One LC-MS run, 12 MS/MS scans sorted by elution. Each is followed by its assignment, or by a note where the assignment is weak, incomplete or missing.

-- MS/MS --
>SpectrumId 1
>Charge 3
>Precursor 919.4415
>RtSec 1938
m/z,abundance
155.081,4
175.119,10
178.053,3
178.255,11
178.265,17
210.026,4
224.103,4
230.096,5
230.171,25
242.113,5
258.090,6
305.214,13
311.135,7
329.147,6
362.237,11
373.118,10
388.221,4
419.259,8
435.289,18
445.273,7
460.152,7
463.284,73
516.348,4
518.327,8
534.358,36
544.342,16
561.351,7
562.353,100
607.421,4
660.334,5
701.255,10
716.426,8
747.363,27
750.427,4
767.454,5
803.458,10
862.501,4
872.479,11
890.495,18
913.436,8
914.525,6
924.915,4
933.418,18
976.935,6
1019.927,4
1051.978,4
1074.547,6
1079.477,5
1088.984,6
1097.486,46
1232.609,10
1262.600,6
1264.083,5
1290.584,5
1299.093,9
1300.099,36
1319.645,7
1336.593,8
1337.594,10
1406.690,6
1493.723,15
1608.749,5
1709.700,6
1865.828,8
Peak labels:
int. PG 155.081
y1+ 175.119
int. PGS-H2O 224.103
int. PC(+57.02)-CO 230.096
int. PGS 242.113
int. PC(+57.02) 258.090
whole tag 305.214
int. PGSS 329.147
b1+ 362.237
int. PC(+57.02)D 373.118
a2+ 435.289
b2-H2O+ 445.273
int. SPC(+57.02)D 460.152
b2+ 463.284
a3+ 534.358
b3-H2O+ 544.342
b3+ 562.353
y2+ 607.421
y8++ 660.334
b5+ 716.426
y10++ 747.363
y3-NH3+ 750.427
y3+ 767.454
b6+ 803.458
a7+ 862.501
b7-H2O+ 872.479
b7+ 890.495
parent-NH3+++ 913.436
y4+ 914.525
y13-NH3++ 924.915
y13++ 933.418
y14++ 976.935
y5+ 1074.547
y17-NH3++ 1088.984
y17++ 1097.486
y7+ 1232.609
b10+ 1262.600
y8+ 1319.645
y9+ 1406.690
y10+ 1493.723
y11+ 1608.749
y13+ 1865.828
Best candidate: (+304.21)-GTVPGSSPC(+57.02)DSSSGTC(+57.02)FC(+57.02)K(+304.21)R at M+1
Assignment confidence: secure, 99%
Elemental formula: C100[13C]14H185N29[15N]4O39S3 | Stretches of unproven order: P4-G5, P8-C9, G14-T15

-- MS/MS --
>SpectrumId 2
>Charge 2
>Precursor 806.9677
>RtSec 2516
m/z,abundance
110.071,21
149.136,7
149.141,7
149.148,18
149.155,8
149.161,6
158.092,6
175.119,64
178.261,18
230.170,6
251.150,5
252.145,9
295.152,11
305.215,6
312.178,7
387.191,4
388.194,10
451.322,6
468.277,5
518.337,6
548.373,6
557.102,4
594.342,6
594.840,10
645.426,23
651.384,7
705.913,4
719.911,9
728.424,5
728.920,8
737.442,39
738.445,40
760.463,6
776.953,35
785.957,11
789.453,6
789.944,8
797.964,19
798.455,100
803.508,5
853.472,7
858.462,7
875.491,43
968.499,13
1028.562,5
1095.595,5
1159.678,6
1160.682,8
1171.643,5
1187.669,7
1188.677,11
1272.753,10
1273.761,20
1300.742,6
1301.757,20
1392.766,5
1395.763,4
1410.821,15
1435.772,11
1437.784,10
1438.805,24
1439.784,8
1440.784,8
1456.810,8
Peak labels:
imm H 110.071
y1-NH3+ 158.092
y1+ 175.119
y2-NH3+ 295.152
whole tag 305.215
y2+ 312.178
b2+ 518.337
b9++ 594.342
b9++ isotope 594.840
y7+ 737.442
y7+ isotope 738.445
b4+ 760.463
b5-NH3+ 858.462
b5+ 875.491
b7-NH3+ 1028.562
a9+ 1159.678
a9+ isotope 1160.682
b9+ 1187.669
b9+ isotope 1188.677
Best candidate: (+304.21)-GRLEDLGAALHR at M+1
Assignment confidence: secure, 99%
Elemental formula: C63[13C]7H119N21[15N]2O20 | Stretches of unproven order: G1-R2, L3-E4, L6-A9

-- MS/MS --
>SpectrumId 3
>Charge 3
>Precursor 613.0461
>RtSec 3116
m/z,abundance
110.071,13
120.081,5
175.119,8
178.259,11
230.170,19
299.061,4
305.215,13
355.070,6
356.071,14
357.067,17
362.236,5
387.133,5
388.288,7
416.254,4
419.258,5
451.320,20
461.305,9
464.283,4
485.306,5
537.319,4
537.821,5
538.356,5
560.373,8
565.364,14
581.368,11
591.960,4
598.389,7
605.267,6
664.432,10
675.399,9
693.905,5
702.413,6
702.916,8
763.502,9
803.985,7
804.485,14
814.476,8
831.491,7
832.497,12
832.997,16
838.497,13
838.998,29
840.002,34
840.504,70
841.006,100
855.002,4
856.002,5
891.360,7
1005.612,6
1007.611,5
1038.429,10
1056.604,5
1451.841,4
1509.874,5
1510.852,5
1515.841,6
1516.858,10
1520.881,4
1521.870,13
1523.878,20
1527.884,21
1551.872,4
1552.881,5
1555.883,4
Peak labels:
whole tag 305.215
b1+ 362.236
b5++ 416.254
y1+ 451.320
b2+ 461.305
b6-NH3++ 464.283
b7++ 537.319
b7++ isotope 537.821
b3+ 560.373
y2+ 565.364
y7++ 581.368
y3+ 664.432
b4+ 675.399
y4+ 763.502
b5-NH3+ 814.476
b7-NH3+ 1056.604
Best candidate: (+304.21)-GVVDRLEVVNK(+304.21) at M+1
Assignment confidence: secure, 99%
Elemental formula: C69[13C]14H144N18[15N]4O23 | Stretches of unproven order: L6-E7

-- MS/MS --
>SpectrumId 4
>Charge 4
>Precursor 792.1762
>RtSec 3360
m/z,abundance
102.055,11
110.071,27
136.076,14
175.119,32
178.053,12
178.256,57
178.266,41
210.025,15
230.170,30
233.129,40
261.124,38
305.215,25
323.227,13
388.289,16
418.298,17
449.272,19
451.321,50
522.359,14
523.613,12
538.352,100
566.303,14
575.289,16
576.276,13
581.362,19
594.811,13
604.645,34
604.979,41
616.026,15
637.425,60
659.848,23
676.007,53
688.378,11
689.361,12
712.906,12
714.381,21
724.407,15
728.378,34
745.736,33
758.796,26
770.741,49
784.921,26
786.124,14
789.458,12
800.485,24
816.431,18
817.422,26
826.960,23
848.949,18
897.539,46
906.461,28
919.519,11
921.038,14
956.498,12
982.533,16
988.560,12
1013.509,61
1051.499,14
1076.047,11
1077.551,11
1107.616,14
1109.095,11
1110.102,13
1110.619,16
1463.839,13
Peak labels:
imm E 102.055
imm H 110.071
imm Y 136.076
int. PY-CO 233.129
int. PY 261.124
whole tag 305.215
b1+ 418.298
y5++ 449.272
y1+ 451.321
b10+++ 523.613
y2+ 538.352
b11+++ 566.303
b2+ 581.362
b12+++ 604.645
b12+++ isotope 604.979
y3+ 637.425
b8++ 659.848
b14+++ 676.007
b9++ 728.378
b10++ 784.921
b4+ 789.458
y4+ 800.485
y18+++ 816.431
b11++ 848.949
y5+ 897.539
b12++ 906.461
b14++ 1013.509
Best candidate: (+304.21)-LYHAHTYQHLQDVDIEPYVSK(+304.21) at M+1
Assignment confidence: secure, 99%
Elemental formula: C133[13C]14H220N32[15N]4O41 | Stretches of unproven order: H5-Q8, V13-D14, I15-E16

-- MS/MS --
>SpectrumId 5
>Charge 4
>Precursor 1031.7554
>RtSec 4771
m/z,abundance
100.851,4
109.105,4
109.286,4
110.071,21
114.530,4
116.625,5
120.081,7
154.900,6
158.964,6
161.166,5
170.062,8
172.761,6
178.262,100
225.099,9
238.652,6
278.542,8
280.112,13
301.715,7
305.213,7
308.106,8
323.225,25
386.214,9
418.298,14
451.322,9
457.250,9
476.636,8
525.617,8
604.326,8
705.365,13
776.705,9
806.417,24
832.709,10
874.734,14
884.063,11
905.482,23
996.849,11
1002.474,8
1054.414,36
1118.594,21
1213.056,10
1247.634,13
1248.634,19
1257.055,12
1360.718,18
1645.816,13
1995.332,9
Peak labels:
imm H 110.071
imm F 120.081
whole tag 305.213
y3+ 386.214
y4+ 457.250
y6+ 705.365
y7+ 806.417
y8+ 905.482
y10+ 1118.594
y11+ 1247.634
y11+ isotope 1248.634
y12+ 1360.718
Best candidate: (+304.21)-C(+57.02)FIC(+57.02)DSRDPYHETLNPDSHLIENVVTTFAPNR at M+2
Assignment confidence: probable, 85%
Elemental formula: C173[13C]7H274N48[15N]2O57S2 | Stretches of unproven order: C1-L20, N23-V24, T27-F28, P30-R32

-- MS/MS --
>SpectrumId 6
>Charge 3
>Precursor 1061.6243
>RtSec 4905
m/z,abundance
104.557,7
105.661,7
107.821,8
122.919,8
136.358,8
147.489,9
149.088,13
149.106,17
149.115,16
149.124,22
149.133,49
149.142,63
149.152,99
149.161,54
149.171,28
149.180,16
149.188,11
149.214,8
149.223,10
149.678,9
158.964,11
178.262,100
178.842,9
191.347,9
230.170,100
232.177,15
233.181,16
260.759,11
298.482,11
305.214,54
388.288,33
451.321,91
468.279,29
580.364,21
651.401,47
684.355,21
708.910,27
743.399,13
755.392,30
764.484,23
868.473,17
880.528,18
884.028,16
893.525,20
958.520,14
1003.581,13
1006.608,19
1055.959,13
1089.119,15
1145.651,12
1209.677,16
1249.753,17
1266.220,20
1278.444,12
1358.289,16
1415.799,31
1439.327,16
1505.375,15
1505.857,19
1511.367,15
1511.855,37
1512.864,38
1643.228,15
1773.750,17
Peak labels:
whole tag 305.214
y1+ 451.321
b1+ 468.279
y2+ 580.364
y3+ 651.401
b3+ 684.355
b4+ 755.392
y4+ 764.484
b5+ 868.473
y10++ 884.028
y5+ 893.525
y6+ 1006.608
b13++ 1209.677
y14++ 1249.753
b14++ 1266.220
b7+ 1415.799
Best candidate: (+304.21)-YSEALK(+304.21)DAQEK(+304.21)LELAEK(+304.21) at M+1
Assignment confidence: secure, 99%
Elemental formula: C118[13C]28H241N25[15N]8O43 | Stretches of unproven order: S2-E3, K6-D7, A8-K11

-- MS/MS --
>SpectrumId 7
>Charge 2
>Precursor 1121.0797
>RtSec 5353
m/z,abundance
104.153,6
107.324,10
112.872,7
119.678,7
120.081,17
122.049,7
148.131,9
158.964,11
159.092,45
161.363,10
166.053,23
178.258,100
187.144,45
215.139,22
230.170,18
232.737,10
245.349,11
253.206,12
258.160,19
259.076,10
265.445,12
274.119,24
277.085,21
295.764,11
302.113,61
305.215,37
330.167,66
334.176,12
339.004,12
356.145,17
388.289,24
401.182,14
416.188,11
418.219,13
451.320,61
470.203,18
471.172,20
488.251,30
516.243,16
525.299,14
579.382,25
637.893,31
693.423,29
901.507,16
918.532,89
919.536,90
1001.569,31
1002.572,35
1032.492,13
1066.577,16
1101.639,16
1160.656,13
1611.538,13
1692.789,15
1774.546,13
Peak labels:
imm F 120.081
imm W 159.092
a2+ 187.144
b2+ 215.139
whole tag 305.215
b3+ 330.167
int. VSF 334.176
int. DWV 401.182
y1+ 451.320
a4+ 488.251
b4+ 516.243
y2+ 579.382
y3+ 693.423
y5-NH3+ 901.507
y5+ 918.532
y5+ isotope 919.536
y6-CH4SO+ 1001.569
y6-CH4SO+ isotope 1002.572
Best candidate: TIDWVSFVEVM(+15.99)PQNQK(+304.21)
Assignment confidence: favoured, 80%

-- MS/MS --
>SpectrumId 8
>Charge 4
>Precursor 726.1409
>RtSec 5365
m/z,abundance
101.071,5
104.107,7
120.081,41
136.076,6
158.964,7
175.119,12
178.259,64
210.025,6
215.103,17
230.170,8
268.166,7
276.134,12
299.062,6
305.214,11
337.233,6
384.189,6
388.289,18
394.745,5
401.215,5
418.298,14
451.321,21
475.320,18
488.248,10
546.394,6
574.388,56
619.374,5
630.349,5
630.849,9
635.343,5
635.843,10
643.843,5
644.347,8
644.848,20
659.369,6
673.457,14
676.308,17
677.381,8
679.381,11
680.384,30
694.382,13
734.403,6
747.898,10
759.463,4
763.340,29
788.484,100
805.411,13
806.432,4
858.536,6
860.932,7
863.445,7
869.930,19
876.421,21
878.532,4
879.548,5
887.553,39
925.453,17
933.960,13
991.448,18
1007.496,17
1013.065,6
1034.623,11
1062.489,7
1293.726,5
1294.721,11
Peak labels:
imm Q 101.071
imm F 120.081
y1+ 175.119
int. VD 215.103
int. FQ 276.134
whole tag 305.214
y3-NH3+ 384.189
y3+ 401.215
b1+ 418.298
b2+ 475.320
y4+ 488.248
a3+ 546.394
b3+ 574.388
int. DK(+304.21)A 619.374
int. EDK(+304.21)-H2O 659.369
b4+ 673.457
y6+ 676.308
int. EDK(+304.21) 677.381
int. DK(+304.21)AD 734.403
y11++ 747.898
y7+ 763.340
b5+ 788.484
y12++ 805.411
y13-H2O++ 860.932
y13++ 869.930
y8+ 876.421
b6+ 887.553
y14-NH3++ 925.453
y14++ 933.960
y9+ 991.448
y15++ 1007.496
b13++ 1013.065
b7+ 1034.623
y10+ 1062.489
Best candidate: (+304.21)-LGVVDVFQEDK(+304.21)ADLSGMSPER at M+1
Assignment confidence: secure, 99%
Elemental formula: C114[13C]14H208N28[15N]4O41S | Stretches of unproven order: G16-M17, P19-E20

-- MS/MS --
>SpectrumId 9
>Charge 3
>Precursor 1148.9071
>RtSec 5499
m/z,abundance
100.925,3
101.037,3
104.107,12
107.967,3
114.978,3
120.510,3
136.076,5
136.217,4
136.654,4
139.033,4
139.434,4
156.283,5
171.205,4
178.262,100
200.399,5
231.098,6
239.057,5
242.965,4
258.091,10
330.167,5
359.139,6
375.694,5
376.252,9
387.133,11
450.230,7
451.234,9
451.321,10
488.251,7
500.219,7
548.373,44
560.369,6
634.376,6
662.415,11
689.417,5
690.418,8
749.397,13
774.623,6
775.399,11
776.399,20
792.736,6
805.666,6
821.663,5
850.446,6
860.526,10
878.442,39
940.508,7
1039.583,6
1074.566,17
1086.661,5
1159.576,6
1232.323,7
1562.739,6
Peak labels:
imm Y 136.076
int. EIS 330.167
int. PC(+57.02)E 387.133
y1+ 451.321
int. EIPC(+57.02) 500.219
y2+ 548.373
b3+ 634.376
y3+ 662.415
b4+ 749.397
a5+ 850.446
b5+ 878.442
y5+ 940.508
b7+ 1074.566
b11+ 1562.739
Best candidate: (+304.21)-TIDDEPVEETEIPC(+57.02)EISELYDNPK(+304.21) at M+1
Assignment confidence: probable, 90%
Elemental formula: C137[13C]14H237N29[15N]4O55S | Stretches of unproven order: T1-D3, P6-V7, E8-E11, I12-L19, Y20-D21

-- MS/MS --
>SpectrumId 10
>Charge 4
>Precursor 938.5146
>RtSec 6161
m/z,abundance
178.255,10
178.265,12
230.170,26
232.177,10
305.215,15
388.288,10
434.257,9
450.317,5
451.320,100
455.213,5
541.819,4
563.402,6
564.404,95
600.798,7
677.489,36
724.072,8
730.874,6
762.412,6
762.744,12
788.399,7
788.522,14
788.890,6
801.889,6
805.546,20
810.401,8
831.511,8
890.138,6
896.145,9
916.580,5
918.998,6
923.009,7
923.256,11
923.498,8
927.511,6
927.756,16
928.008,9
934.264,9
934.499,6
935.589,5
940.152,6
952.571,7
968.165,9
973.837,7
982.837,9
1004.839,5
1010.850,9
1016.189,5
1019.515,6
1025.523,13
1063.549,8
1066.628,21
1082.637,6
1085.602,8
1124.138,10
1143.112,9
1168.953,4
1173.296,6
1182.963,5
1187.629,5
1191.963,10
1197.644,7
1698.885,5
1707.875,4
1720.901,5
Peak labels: none made
Best candidate: no confident match

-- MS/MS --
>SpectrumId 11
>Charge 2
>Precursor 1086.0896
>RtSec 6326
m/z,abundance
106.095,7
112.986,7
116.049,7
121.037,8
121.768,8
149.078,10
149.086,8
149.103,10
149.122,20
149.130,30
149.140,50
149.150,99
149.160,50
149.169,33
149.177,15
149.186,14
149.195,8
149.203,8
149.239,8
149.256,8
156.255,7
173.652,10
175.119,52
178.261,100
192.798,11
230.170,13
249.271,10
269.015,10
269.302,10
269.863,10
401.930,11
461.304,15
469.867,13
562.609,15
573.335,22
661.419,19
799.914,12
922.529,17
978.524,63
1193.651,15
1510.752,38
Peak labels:
y1+ 175.119
y5+ 573.335
b3+ 661.419
b11++ 799.914
b5+ 922.529
y8+ 978.524
b8+ 1193.651
y13+ 1510.752
Best candidate: LK(+304.21)DFNVGDYIEAVLDR
Assignment confidence: favoured, 75%

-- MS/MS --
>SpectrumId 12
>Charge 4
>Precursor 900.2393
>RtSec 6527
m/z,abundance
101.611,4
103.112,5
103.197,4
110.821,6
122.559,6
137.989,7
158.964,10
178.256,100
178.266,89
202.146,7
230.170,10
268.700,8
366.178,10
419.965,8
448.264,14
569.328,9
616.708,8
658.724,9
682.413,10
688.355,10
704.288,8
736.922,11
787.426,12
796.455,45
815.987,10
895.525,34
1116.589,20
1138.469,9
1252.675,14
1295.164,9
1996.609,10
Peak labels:
b2+ 569.328
b3+ 682.413
y5+ 688.355
y6+ 787.426
b4+ 796.455
b5+ 895.525
y17++ 1116.589
b8+ 1252.675
y20++ 1295.164
Best candidate: (+304.21)-YTLNVLEDLGEGQK(+304.21)ANDDIIVNWVNR at M+1
Assignment confidence: probable, 90%
Elemental formula: C147[13C]14H256N38[15N]4O50 | Stretches of unproven order: Y1-T2, E7-D8, G10-I20, N22-R26

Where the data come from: This sample is of Mus musculus origin. Experimental condition: material: heart. The enzyme used for digestion was trypsin. Measured on Orbitrap Fusion Lumos (HCD).